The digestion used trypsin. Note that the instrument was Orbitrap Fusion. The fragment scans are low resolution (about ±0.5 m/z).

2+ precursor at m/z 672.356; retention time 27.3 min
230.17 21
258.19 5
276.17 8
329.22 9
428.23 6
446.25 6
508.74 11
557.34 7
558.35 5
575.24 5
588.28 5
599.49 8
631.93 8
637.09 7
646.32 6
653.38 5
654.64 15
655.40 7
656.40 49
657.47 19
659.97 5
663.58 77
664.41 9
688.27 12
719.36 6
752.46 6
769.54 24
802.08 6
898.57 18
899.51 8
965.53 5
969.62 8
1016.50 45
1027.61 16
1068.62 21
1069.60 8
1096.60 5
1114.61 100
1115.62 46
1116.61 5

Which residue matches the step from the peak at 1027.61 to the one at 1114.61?
Here the gap is 87.00, a match for serine (S) with its residue mass of 87.03.

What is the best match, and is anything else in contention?
TQSEELPALVEK
Reliability: confident, 99%

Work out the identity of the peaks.
230.17 -> b2+; 258.19 -> y2-H2O+; 276.17 -> y2+; 428.23 -> b4-H2O+; 446.25 -> b4+; 557.34 -> b5-H2O+; 575.24 -> b5+; 656.40 -> y6+; 657.47 -> y6+ M+1; 663.58 -> precursor-H2O++; 688.27 -> b6+; 752.46 -> y7-NH3+; 769.54 -> y7+; 898.57 -> y8+; 899.51 -> y8+ M+1; 969.62 -> b9+; 1027.61 -> y9+; 1068.62 -> b10+; 1069.60 -> b10+ M+1; 1096.60 -> y10-H2O+; 1114.61 -> y10+; 1115.62 -> y10+ M+1

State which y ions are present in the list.
y2, y6, y7, y8, y9 and y10.

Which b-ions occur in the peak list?
b2, b4, b5, b6, b9 and b10.